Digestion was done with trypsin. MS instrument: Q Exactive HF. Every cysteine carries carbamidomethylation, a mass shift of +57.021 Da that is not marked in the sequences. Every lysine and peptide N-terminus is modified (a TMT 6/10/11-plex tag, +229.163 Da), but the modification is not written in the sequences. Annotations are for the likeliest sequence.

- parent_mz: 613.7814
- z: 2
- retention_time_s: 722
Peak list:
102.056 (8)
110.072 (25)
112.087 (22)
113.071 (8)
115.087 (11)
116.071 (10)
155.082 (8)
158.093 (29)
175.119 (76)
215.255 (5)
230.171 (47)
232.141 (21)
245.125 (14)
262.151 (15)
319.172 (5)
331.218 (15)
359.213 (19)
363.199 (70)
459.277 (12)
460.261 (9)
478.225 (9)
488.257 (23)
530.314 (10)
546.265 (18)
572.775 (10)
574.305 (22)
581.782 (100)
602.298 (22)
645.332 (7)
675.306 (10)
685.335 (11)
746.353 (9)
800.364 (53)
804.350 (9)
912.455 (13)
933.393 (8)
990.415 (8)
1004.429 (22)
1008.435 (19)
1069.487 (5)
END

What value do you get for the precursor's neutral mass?
(m/z − 1.00728) × 2 = 1225.548 Da.

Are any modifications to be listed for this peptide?
Yes. The peptide carries the following: oxidation on M4.

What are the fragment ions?
102.056 -> Imm-E, 112.087 -> Imm-R-NH3, 158.093 -> y1-NH3, 175.119 -> y1, 230.171 -> intact tag, 245.125 -> y2-NH3, 262.151 -> y2, 331.218 -> a1, 359.213 -> b1, 363.199 -> y3, 460.261 -> a2, 478.225 -> y4, 488.257 -> b2, 574.305 -> a3, 581.782 -> p-CH4SO++, 602.298 -> b3, 675.306 -> y6-CH4SO, 685.335 -> b4-CH4SO, 800.364 -> b5-CH4SO, 804.350 -> y7-CH4SO

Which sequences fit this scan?
1. EENM(ox)DTSR, probability 99%

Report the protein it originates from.
Protein zer-1 homolog (Zer1, Q80ZJ6), residues 772 to 779.

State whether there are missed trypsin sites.
No missed cleavages.

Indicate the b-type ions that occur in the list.
b1, b2 and b3.

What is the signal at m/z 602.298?
m/z 602.298 is assigned as b3, that is, the first 3 residues (EEN), charge 1+.